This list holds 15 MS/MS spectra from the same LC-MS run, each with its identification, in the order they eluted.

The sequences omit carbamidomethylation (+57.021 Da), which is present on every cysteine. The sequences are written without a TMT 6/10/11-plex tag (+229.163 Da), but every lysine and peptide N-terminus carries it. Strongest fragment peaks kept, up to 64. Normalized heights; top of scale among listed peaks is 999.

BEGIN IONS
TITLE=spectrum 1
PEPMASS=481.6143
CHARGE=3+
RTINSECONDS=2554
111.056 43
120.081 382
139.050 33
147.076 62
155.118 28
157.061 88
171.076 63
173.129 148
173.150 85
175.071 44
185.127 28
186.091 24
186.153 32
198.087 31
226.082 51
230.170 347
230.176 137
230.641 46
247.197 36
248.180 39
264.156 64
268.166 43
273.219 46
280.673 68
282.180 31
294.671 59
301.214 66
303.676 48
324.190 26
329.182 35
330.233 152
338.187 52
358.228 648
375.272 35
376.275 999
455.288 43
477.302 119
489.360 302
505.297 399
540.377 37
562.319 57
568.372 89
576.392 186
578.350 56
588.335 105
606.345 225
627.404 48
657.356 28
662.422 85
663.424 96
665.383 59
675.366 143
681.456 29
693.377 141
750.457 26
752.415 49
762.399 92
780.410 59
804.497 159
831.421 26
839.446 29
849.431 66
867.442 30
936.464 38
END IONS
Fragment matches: 376.275 [y1], 489.360 [y2], 576.392 [y3], 663.424 [y4], 750.457 [y5], 358.228 [b1], 505.297 [b2], 606.345 [b3], 693.377 [b4], 780.410 [b5], 867.442 [b6], 588.335 [b3-H2O], 675.366 [b4-H2O], 762.399 [b5-H2O], 849.431 [b6-H2O], 936.464 [b7-H2O], 330.233 [a1], 477.302 [a2], 578.350 [a3], 665.383 [a4], 752.415 [a5], 839.446 [a6], 147.076 [internal SS-CO], 157.061 [internal SS-H2O], 175.071 [internal SS], 120.081 [immonium F], 230.170 [cleaved tag]
Shortlist: {"QFTSSSSIK": "99%"}
Chemical formula: C58[13C]8H109N13[15N]2O20
Monoisotopic mass: 1441.8182 Da
Protein's organism: Homo sapiens

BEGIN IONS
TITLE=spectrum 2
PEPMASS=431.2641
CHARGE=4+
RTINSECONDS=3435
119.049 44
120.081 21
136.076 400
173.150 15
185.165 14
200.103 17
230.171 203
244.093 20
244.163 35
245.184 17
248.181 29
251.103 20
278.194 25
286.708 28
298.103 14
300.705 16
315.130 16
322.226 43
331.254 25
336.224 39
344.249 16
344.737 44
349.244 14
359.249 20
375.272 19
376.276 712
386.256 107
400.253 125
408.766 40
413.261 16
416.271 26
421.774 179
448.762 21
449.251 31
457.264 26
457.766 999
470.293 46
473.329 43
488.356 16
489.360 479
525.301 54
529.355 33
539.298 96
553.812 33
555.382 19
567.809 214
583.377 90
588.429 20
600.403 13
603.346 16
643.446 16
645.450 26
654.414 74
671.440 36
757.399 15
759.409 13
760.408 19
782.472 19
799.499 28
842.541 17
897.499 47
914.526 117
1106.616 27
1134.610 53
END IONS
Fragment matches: 376.276 [y1], 489.360 [y2], 245.184 [y2++], 588.429 [y3], 645.450 [y4], 244.163 [b2++], 600.403 [b3], 300.705 [b3++], 671.440 [b4], 336.224 [b4++], 799.499 [b5], 400.253 [b5++], 914.526 [b6], 457.766 [b6++], 539.298 [b7++], 1134.610 [b8], 567.809 [b8++], 359.249 [y1-NH3], 470.293 [b2-NH3], 583.377 [b3-NH3], 654.414 [b4-NH3], 782.472 [b5-NH3], 897.499 [b6-NH3], 448.762 [b6-H2O++], 449.251 [b6-NH3++], 643.446 [a4], 1106.616 [a8], 200.103 [internal AQ], 244.093 [internal QD], 315.130 [internal AQD], 136.076 [immonium Y], 230.171 [cleaved tag]
Shortlist: {"RTIAQDYGVLK": "99%"}
Chemical formula: C72[13C]8H134N18[15N]2O21
Monoisotopic mass: 1721.0241 Da
Protein's organism: Homo sapiens

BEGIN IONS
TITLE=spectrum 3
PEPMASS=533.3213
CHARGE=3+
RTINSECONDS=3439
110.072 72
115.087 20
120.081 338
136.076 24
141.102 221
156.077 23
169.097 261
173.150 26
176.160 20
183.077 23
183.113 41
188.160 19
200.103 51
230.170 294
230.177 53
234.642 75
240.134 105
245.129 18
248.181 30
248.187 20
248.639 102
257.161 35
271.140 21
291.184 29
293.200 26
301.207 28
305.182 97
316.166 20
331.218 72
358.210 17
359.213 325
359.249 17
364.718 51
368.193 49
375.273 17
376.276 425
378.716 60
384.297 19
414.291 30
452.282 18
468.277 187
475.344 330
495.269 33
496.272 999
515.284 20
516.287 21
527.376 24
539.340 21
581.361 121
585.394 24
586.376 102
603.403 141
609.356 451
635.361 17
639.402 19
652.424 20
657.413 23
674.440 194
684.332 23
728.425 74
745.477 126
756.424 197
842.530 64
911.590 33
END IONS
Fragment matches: 376.276 [y1], 475.344 [y2], 603.403 [y3], 674.440 [y4], 745.477 [y5], 842.530 [y6], 359.213 [b1], 496.272 [b2], 248.639 [b2++], 609.356 [b3], 305.182 [b3++], 756.424 [b4], 378.716 [b4++], 359.249 [y1-NH3], 585.394 [y3-H2O], 586.376 [y3-NH3], 657.413 [y4-NH3], 331.218 [a1], 468.277 [a2], 581.361 [a3], 728.425 [a4], 141.102 [internal PA-CO], 169.097 [internal PA], 200.103 [internal AQ], 240.134 [internal PAA], 245.129 [internal FP], 271.140 [internal AAQ], 316.166 [internal FPA], 358.210 [internal LFP], 368.193 [internal PAAQ], 495.269 [internal HLFP], 110.072 [immonium H], 120.081 [immonium F], 230.170 [cleaved tag]
Shortlist: {"EHLFPAAQVK": "99%"}
Chemical formula: C69[13C]8H122N16[15N]2O18
Monoisotopic mass: 1596.9394 Da
Protein's organism: Homo sapiens

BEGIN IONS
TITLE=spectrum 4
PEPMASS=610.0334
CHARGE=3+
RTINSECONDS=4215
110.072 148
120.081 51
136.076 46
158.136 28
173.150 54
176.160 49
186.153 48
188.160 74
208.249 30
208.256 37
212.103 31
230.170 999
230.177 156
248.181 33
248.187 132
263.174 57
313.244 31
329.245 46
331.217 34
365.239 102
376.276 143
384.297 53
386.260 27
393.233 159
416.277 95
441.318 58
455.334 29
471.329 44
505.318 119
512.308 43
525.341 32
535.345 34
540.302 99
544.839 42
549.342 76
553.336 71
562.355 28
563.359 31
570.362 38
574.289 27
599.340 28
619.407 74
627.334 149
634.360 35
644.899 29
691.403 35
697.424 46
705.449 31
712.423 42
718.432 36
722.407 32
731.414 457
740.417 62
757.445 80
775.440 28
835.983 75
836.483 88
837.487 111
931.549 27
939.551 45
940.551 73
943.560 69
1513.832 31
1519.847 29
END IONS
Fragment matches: 376.276 [y1], 505.318 [y2], 634.360 [y3], 731.414 [y4], 544.839 [y5++], 644.899 [y7++], 718.432 [y8++], 393.233 [b1], 540.302 [b2], 627.334 [b3], 740.417 [b4], 549.342 [b5++], 722.407 [b4-H2O], 365.239 [a1], 512.308 [a2], 599.340 [a3], 712.423 [a4], 705.449 [internal FSLK], 120.081 [immonium F], 136.076 [immonium Y], 230.170 [cleaved tag]
Shortlist: {"YFSLKPEEK": "99%"}
Chemical formula: C78[13C]12H141N14[15N]3O22
Monoisotopic mass: 1827.0751 Da
Protein's organism: Homo sapiens

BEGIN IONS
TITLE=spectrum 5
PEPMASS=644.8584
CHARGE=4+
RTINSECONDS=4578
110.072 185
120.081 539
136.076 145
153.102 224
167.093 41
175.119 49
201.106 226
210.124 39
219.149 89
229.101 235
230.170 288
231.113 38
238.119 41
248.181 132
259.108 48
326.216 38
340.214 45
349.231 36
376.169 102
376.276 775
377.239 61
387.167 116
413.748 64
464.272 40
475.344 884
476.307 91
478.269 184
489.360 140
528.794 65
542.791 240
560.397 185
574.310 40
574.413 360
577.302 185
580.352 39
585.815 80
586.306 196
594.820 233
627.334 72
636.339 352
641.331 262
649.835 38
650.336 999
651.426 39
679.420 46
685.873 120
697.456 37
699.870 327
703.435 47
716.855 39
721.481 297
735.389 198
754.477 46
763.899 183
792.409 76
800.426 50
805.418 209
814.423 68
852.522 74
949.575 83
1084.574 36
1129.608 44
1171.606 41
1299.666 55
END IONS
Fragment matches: 376.276 [y1], 475.344 [y2], 574.413 [y3], 721.481 [y4], 852.522 [y5], 949.575 [y6], 580.352 [b3], 679.420 [b4], 340.214 [b4++], 413.748 [b5++], 478.269 [b6++], 1084.574 [b7], 542.791 [b7++], 1171.606 [b8], 586.306 [b8++], 1299.666 [b9], 650.336 [b9++], 699.870 [b10++], 735.389 [b11++], 763.899 [b12++], 814.423 [b13++], 577.302 [b8-H2O++], 641.331 [b9-H2O++], 805.418 [b13-H2O++], 651.426 [a4], 201.106 [internal PM-CO], 229.101 [internal PM], 376.169 [internal PMF], 387.167 [internal GTPM], 574.310 [internal PMFVV], 110.072 [immonium H], 120.081 [immonium F], 230.170 [cleaved tag]
Shortlist: {"RGHVFEESQVAGTPMFVVK": "99%"}
Chemical formula: C111[13C]8H188N28[15N]2O31S
Monoisotopic mass: 2575.3987 Da
Protein's organism: Homo sapiens

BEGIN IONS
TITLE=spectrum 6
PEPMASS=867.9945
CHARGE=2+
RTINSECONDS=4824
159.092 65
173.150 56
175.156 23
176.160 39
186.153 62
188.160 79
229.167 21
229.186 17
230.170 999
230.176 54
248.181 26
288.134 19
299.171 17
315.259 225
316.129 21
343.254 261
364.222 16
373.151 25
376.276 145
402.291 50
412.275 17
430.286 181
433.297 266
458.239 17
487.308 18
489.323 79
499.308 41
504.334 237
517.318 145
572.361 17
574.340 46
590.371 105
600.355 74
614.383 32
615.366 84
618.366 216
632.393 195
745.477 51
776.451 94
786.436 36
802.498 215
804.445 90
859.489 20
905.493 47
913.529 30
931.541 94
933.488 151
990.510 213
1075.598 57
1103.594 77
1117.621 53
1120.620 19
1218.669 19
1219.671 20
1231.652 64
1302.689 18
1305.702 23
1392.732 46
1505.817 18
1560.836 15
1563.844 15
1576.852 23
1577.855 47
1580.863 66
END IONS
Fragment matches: 376.276 [y1], 433.297 [y2], 504.334 [y3], 632.393 [y4], 745.477 [y5], 802.498 [y6], 931.541 [y7], 1117.621 [y8], 1218.669 [y9], 1305.702 [y10], 1392.732 [y11], 343.254 [b1], 430.286 [b2], 517.318 [b3], 618.366 [b4], 804.445 [b5], 933.488 [b6], 990.510 [b7], 1103.594 [b8], 1231.652 [b9], 1302.689 [b10], 487.308 [y3-NH3], 614.383 [y4-H2O], 615.366 [y4-NH3], 913.529 [y7-H2O], 412.275 [b2-H2O], 499.308 [b3-H2O], 600.355 [b4-H2O], 786.436 [b5-H2O], 315.259 [a1], 402.291 [a2], 489.323 [a3], 590.371 [a4], 776.451 [a5], 905.493 [a6], 1075.598 [a8], 288.134 [internal TW], 299.171 [internal GIQ], 316.129 [internal WE], 373.151 [internal WEG], 159.092 [immonium W], 230.170 [cleaved tag], 1219.671 [y9 isotope]
Shortlist: {"LSSTWEGIQAGK": "99%"}
Chemical formula: C72[13C]8H129N17[15N]2O23
Monoisotopic mass: 1733.9718 Da
Protein's organism: Homo sapiens

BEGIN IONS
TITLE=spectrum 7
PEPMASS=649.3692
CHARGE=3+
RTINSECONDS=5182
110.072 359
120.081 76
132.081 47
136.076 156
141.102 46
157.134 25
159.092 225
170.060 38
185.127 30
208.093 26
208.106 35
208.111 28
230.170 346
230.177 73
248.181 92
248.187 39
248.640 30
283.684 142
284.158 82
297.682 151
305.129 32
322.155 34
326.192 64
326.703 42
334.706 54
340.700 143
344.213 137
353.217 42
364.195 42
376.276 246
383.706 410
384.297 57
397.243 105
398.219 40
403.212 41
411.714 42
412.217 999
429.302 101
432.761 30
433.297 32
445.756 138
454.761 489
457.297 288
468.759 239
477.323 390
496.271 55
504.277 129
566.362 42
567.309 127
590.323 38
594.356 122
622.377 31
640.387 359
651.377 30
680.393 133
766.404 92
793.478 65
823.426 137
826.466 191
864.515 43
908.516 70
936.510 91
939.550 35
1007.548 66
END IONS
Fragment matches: 376.276 [y1], 477.323 [y2], 640.387 [y3], 826.466 [y4], 939.550 [y5], 344.213 [b1], 457.297 [b2], 594.356 [b3], 297.682 [b3++], 651.377 [b4], 326.192 [b4++], 766.404 [b5], 383.706 [b5++], 823.426 [b6], 412.217 [b6++], 936.510 [b7], 468.759 [b7++], 1007.548 [b8], 504.277 [b8++], 622.377 [y3-H2O], 403.212 [b6-H2O++], 429.302 [a2], 566.362 [a3], 908.516 [a7], 157.134 [internal LA-CO], 185.127 [internal LA], 110.072 [immonium H], 136.076 [immonium Y], 159.092 [immonium W], 230.170 [cleaved tag]
Shortlist: {"NLHGDGLAIWYTK": "99%"}
Chemical formula: C85[13C]8H142N20[15N]2O23
Monoisotopic mass: 1945.0827 Da
Protein's organism: Homo sapiens

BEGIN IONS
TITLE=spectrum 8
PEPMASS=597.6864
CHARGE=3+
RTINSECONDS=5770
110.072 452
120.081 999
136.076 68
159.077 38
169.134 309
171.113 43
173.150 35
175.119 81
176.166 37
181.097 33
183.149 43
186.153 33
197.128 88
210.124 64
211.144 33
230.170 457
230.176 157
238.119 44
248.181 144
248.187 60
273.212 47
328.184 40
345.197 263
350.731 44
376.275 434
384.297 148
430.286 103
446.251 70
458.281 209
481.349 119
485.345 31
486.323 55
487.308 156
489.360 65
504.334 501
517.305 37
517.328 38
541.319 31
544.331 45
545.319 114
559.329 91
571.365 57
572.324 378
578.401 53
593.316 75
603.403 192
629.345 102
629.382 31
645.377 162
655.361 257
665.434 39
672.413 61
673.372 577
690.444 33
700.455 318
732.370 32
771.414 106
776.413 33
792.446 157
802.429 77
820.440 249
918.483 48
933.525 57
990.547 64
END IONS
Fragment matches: 376.275 [y1], 504.334 [y2], 603.403 [y3], 700.455 [y4], 350.731 [y4++], 345.197 [b1], 458.281 [b2], 572.324 [b3], 673.372 [b4], 820.440 [b5], 933.525 [b6], 990.547 [b7], 486.323 [y2-H2O], 487.308 [y2-NH3], 655.361 [b4-H2O], 802.429 [b5-H2O], 430.286 [a2], 544.331 [a3], 645.377 [a4], 792.446 [a5], 159.077 [internal GT], 169.134 [internal PV-CO], 171.113 [internal LG], 197.128 [internal PV], 120.081 [immonium F], 230.170 [cleaved tag]
Shortlist: {"DINTFLGTPVQK": "99%"}
Chemical formula: C76[13C]8H137N17[15N]2O23
Monoisotopic mass: 1790.0344 Da
Protein's organism: Homo sapiens

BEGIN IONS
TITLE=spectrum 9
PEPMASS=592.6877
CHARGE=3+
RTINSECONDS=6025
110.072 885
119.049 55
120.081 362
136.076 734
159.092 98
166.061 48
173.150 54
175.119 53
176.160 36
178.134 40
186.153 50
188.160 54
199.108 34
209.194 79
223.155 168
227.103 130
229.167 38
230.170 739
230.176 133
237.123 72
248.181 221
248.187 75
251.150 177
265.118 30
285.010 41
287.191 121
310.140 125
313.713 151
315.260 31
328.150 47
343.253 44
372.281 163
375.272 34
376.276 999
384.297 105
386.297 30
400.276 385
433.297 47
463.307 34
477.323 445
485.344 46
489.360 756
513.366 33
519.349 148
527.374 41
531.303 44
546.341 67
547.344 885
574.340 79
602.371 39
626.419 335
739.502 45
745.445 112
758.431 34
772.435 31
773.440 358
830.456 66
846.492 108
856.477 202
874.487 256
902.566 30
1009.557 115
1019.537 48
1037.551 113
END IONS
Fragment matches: 376.276 [y1], 489.360 [y2], 626.419 [y3], 313.713 [y3++], 739.502 [y4], 902.566 [y5], 287.191 [b1], 400.276 [b2], 547.344 [b3], 773.440 [b5], 874.487 [b6], 1037.551 [b7], 856.477 [b6-H2O], 1019.537 [b7-H2O], 372.281 [a2], 519.349 [a3], 745.445 [a5], 846.492 [a6], 1009.557 [a7], 199.108 [internal PE-CO], 223.155 [internal IH-CO], 227.103 [internal PE], 237.123 [internal TY-CO], 251.150 [internal IH], 265.118 [internal TY], 310.140 [internal PET-H2O], 328.150 [internal PET], 110.072 [immonium H], 120.081 [immonium F], 136.076 [immonium Y], 230.170 [cleaved tag]
Shortlist: {"GIFPETYIHLK": "99%"}
Chemical formula: C80[13C]8H136N16[15N]2O20
Monoisotopic mass: 1775.0387 Da
Protein's organism: Homo sapiens

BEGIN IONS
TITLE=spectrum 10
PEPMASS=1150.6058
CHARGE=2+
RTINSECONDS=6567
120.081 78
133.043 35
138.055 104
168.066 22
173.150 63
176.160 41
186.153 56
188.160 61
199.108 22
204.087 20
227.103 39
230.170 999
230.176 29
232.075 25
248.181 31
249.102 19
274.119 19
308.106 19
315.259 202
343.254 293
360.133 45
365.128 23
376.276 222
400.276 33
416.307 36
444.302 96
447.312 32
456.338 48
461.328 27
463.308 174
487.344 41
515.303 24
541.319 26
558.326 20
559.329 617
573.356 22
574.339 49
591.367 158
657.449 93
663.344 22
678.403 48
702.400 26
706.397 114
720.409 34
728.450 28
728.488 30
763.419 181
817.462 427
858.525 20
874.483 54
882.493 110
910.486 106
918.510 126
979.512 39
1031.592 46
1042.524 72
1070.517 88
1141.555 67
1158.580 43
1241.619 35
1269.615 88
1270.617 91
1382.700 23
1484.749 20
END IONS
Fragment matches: 376.276 [y1], 463.308 [y2], 591.367 [y3], 720.409 [y4], 817.462 [y5], 918.510 [y6], 1031.592 [y7], 343.254 [b1], 444.302 [b2], 559.329 [b3], 706.397 [b4], 763.419 [b5], 910.486 [b6], 1070.517 [b7], 1141.555 [b8], 1269.615 [b9], 1382.700 [b10], 573.356 [y3-H2O], 574.339 [y3-NH3], 702.400 [y4-H2O], 541.319 [b3-H2O], 315.259 [a1], 416.307 [a2], 678.403 [a4], 882.493 [a6], 1042.524 [a7], 1241.619 [a9], 199.108 [internal TP], 227.103 [internal PE], 232.075 [internal CA], 308.106 [internal FC], 360.133 [internal CAQ], 365.128 [internal GFC], 120.081 [immonium F], 133.043 [immonium C(cam)], 230.170 [cleaved tag], 1270.617 [b9 isotope]
Shortlist: {"LTDFGFCAQITPEQSK": "99%"}
Chemical formula: C97[13C]8H164N22[15N]2O31S
Monoisotopic mass: 2299.1924 Da

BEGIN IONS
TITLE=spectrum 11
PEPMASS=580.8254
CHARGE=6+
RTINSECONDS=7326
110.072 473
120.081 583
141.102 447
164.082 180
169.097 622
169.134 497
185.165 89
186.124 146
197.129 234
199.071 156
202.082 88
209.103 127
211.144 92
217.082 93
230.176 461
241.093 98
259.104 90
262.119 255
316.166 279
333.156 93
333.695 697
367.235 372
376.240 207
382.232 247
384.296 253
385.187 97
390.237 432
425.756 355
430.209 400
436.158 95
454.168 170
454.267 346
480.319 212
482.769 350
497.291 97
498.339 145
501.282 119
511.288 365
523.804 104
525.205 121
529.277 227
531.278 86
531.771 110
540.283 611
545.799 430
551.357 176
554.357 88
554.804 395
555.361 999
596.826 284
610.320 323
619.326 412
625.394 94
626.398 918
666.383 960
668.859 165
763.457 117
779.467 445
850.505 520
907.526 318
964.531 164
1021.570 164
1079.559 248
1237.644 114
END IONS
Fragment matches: 367.235 [b1], 480.319 [b2], 551.357 [b3], 666.383 [b4], 333.695 [b4++], 779.467 [b5], 390.237 [b5++], 850.505 [b6], 425.756 [b6++], 907.526 [b7], 454.267 [b7++], 1021.570 [b8], 511.288 [b8++], 202.082 [internal GGS], 316.166 [internal PAF], 333.156 [internal AFN], 430.209 [internal PAFN], 110.072 [immonium H], 120.081 [immonium F]
Shortlist: {"HIADLAGNPDLILPVPAFNVINGGSHAGNK": "90%"}
Chemical formula: C151[13C]8H253N41[15N]2O44
Monoisotopic mass: 3478.9091 Da
Protein's organism: Homo sapiens

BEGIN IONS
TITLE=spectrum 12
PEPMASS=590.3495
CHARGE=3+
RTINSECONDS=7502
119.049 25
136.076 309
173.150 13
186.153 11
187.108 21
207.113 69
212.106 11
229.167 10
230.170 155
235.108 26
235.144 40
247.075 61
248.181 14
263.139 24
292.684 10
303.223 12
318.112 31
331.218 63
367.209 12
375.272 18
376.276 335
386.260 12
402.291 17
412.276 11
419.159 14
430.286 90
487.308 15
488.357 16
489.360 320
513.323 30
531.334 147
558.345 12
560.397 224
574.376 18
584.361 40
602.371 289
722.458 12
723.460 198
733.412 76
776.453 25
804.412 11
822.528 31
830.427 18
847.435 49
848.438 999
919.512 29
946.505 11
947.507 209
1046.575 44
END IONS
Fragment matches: 376.276 [y1], 489.360 [y2], 560.397 [y3], 723.460 [y4], 822.528 [y5], 331.218 [b1], 430.286 [b2], 531.334 [b3], 602.371 [b4], 733.412 [b5], 848.438 [b6], 947.507 [b7], 1046.575 [b8], 412.276 [b2-H2O], 513.323 [b3-H2O], 584.361 [b4-H2O], 830.427 [b6-H2O], 303.223 [a1], 402.291 [a2], 574.376 [a4], 919.512 [a7], 207.113 [internal YA-CO], 235.108 [internal YA], 235.144 [internal VY-CO], 247.075 [internal MD], 263.139 [internal VY], 318.112 [internal AMD], 419.159 [internal TAMD], 136.076 [immonium Y], 230.170 [cleaved tag]
Shortlist: {"TVTAMDVVYALK": "99%"}
Chemical formula: C75[13C]8H139N15[15N]2O22S
Monoisotopic mass: 1768.0210 Da
Protein's organism: Homo sapiens

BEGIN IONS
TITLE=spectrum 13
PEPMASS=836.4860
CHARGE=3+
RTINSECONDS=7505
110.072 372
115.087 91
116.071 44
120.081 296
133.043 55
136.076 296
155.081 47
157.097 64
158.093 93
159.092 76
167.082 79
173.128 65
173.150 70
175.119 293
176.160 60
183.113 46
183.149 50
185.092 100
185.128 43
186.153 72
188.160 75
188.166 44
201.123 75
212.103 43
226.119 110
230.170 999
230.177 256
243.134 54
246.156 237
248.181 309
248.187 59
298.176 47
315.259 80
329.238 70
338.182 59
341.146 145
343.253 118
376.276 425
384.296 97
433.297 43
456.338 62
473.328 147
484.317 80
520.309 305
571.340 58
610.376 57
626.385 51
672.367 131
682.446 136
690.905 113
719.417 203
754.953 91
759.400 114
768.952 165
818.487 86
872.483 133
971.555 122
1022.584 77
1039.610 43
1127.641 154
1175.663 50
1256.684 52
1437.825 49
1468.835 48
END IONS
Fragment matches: 175.119 [y1], 246.156 [y2], 672.367 [y6], 759.400 [y7], 872.483 [y8], 971.555 [y9], 1127.641 [y11], 1256.684 [y12], 1468.835 [y14], 343.253 [b1], 456.338 [b2], 1039.610 [b7], 520.309 [b7++], 626.385 [b9++], 690.905 [b10++], 1437.825 [b11], 719.417 [b11++], 768.952 [b12++], 818.487 [b13++], 158.093 [y1-NH3], 682.446 [b4-NH3], 1022.584 [b7-NH3], 315.259 [a1], 298.176 [internal LSP], 341.146 [internal PQD], 230.170 [cleaved tag]
Shortlist: {"LLSRPQDVLEGVVLSPSLEAR": "99%"}
Chemical formula: C108[13C]4H192N29[15N]O34
Monoisotopic mass: 2506.4322 Da

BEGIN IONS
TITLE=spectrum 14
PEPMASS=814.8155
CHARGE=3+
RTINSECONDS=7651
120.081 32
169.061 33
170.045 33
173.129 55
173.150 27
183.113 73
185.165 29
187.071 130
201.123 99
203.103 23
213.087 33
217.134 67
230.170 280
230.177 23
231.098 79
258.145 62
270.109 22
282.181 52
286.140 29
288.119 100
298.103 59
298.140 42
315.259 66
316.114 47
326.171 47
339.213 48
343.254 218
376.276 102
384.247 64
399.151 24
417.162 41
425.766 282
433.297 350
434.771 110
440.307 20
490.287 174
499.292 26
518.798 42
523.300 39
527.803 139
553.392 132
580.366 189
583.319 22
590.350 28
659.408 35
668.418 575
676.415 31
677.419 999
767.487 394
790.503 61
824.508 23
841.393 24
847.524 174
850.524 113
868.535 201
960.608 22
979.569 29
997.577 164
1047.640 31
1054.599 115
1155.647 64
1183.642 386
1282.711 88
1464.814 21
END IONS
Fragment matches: 376.276 [y1], 433.297 [y2], 580.366 [y3], 677.419 [y4], 339.213 [y4++], 790.503 [y5], 847.524 [y6], 960.608 [y7], 1047.640 [y8], 343.254 [b1], 440.307 [b2], 553.392 [b3], 668.418 [b4], 767.487 [b5], 868.535 [b6], 997.577 [b7], 1054.599 [b8], 1183.642 [b9], 1282.711 [b10], 659.408 [y4-H2O], 850.524 [b6-H2O], 979.569 [b7-H2O], 1464.814 [b12-H2O], 315.259 [a1], 1155.647 [a9], 169.061 [internal EG-H2O], 173.129 [internal VT-CO], 183.113 [internal VT-H2O], 187.071 [internal EG], 201.123 [internal VT], 203.103 [internal TE-CO], 213.087 [internal TE-H2O], 231.098 [internal TE], 258.145 [internal SLG], 270.109 [internal TEG-H2O], 286.140 [internal GEV], 288.119 [internal TEG], 298.103 [internal EGE-H2O], 316.114 [internal EGE], 326.171 [internal PID], 417.162 [internal TEGE], 120.081 [immonium F], 230.170 [cleaved tag]
Shortlist: {"LPIDVTEGEVISLGLPFGK": "99%"}
Chemical formula: C108[13C]8H190N22[15N]2O32
Monoisotopic mass: 2441.4187 Da
Protein's organism: Homo sapiens

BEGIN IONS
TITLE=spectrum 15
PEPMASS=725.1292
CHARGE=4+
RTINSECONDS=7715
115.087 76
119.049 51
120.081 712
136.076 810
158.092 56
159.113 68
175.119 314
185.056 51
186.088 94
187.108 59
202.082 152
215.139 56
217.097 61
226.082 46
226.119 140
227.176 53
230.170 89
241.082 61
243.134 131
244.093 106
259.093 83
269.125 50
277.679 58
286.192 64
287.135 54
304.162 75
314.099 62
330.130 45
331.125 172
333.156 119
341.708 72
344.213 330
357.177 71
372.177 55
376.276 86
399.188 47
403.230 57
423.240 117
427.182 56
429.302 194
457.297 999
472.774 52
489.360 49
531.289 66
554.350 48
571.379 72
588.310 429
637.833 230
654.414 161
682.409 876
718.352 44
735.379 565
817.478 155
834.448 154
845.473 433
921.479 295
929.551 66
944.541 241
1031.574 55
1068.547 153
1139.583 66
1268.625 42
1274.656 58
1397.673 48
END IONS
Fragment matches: 175.119 [y1], 304.162 [y2], 403.230 [y3], 531.289 [y4], 588.310 [y5], 735.379 [y6], 834.448 [y7], 921.479 [y8], 1068.547 [y9], 1139.583 [y10], 1268.625 [y11], 1397.673 [y12], 344.213 [b1], 457.297 [b2], 554.350 [b3], 682.409 [b4], 845.473 [b5], 944.541 [b6], 1031.574 [b7], 1274.656 [b9], 158.092 [y1-NH3], 287.135 [y2-NH3], 718.352 [y6-NH3], 429.302 [a2], 654.414 [a4], 817.478 [a5], 159.113 [internal VS-CO], 186.088 [internal GQ], 187.108 [internal VS], 202.082 [internal SN], 215.139 [internal EL-CO], 226.082 [internal NE-H2O], 226.119 [internal PQ], 227.176 [internal LL], 241.082 [internal EE-H2O], 243.134 [internal EL], 244.093 [internal NE], 259.093 [internal EE], 330.130 [internal EEA], 331.125 [internal SNE], 333.156 [internal FGQ], 357.177 [internal NEL], 372.177 [internal LEE], 120.081 [immonium F], 136.076 [immonium Y], 230.170 [cleaved tag]
Shortlist: {"NLPQYVSNELLEEAFSVFGQVER": "99%"}
Chemical formula: C128[13C]4H202N31[15N]O41
Monoisotopic mass: 2896.4810 Da
Protein's organism: Homo sapiens

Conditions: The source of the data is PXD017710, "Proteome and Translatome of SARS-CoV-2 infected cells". The sample was sourced from Homo sapiens. Methanol/chloroform precipitation, urea lysis, LysC/trypsin digestion, C18 SepPak desalting, TMT labelling, pooling, high-pH reversed-phase fractionation (8 fractions); Q Exactive HF. Conditions of this sample: run type: fraction series; material: cells; fraction: 6. Proteolytic enzyme: trypsin. Spectra were recorded on Q Exactive HF using HCD fragmentation.